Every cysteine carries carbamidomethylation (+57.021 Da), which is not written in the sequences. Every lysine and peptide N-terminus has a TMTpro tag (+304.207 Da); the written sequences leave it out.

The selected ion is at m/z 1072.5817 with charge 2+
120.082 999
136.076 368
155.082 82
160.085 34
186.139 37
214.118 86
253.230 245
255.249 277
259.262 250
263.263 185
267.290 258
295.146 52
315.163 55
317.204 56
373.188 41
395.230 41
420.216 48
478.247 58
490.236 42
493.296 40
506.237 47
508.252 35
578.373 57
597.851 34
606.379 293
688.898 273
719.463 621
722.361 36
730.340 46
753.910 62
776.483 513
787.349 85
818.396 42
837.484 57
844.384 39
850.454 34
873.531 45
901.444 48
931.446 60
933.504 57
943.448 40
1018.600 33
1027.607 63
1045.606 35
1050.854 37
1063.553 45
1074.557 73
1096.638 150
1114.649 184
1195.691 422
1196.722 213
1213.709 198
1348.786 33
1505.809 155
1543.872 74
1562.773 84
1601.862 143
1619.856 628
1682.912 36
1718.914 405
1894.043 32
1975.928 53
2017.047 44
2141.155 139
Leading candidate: STILGPPGSVYEGGVFFL
Reliability: 99%
Calculated monoisotopic mass: 2143.1526 Da
Error: -1.7 ppm
Cleavages seen: 11 of 17
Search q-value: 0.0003
Precursor neutral mass: 2143.149 Da
Peptide ends: one end was not made by the enzyme
Ion assignments:
mz,ion
120.082,immonium F
136.076,immonium Y
155.082,GP internal
214.118,GGV internal
295.146,FF internal
493.296,b2
578.373,a3
606.379,b3
719.463,b4
776.483,b5
873.531,b6
931.446,y8
1027.607,b8
1096.638,b9-18
1114.649,b9
1195.691,b10-18
1213.709,b10
1505.809,b12
1601.862,b14-18
1619.856,b14
1718.914,b15

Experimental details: Organism: Cricetulus griseus. Experimental condition: run type: fraction series; strain: CHO-K1 GS; material: cells; extract: tryptic peptides, high pH reversed-phase fraction; fraction: fraction 3. Enzyme: trypsin. Instrument: timsTOF Pro.